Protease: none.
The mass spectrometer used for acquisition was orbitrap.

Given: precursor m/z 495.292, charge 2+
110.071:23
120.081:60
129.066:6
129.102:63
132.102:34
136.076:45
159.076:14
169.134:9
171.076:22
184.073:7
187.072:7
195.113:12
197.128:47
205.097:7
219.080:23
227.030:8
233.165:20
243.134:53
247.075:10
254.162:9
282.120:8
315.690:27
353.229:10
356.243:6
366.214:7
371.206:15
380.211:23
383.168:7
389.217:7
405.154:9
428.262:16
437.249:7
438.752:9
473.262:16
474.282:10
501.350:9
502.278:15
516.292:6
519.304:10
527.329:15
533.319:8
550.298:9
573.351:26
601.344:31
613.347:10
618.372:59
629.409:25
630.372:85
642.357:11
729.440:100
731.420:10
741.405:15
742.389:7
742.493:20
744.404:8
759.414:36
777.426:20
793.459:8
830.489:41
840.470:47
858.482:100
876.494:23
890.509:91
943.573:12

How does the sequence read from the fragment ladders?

The precursor has m/z 495.292 and charge 2+, which gives a neutral mass of 988.569 Da.

The y ladder begins at 19.018 (water plus a proton) and is read from the C-terminus:
y1 132.102: +113.084 = L/I
y? 793.459: +661.357 = a stretch that the mass alone does not identify
y? 890.509: +97.050 = P
The whole peptide (MH+) lies 99.07 above the last y ion, matching V

Reading the b ions from the N-terminus, with a proton (1.007) as the start:
b2 197.128: +196.121 = tentatively P + V, order unknown
b3 353.229: +156.101 = R
b5 601.344: +248.115 = tentatively F + T, order unknown
b6 729.440: +128.096 = K
b7 858.482: +129.042 = E
Remainder from the last b ion to MH+ minus water: 113.08 = L/I

Partial sequence: VPR[gap 248.115]KEL. L is written for L/I.

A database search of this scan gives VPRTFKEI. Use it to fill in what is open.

- TF: calculated 248.116, observed 248.115
Its calculated mass is 988.571 Da, and the precursor gives 988.569.

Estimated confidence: 99%
What each peak is:
imm. F	120.081
y1+	132.102
a2+	169.134
b2+	197.128
y2-H2O+	243.134
b3+	353.229
b4-NH3+	437.249
internal PRTF	502.278
internal RTFK	533.319
a5+	573.351
b5+	601.344
internal PRTFK	630.372
b6+	729.440
internal PRTFKE	759.414
y6+	793.459
a7+	830.489
b7-H2O+	840.470
b7+	858.482
y7+	890.509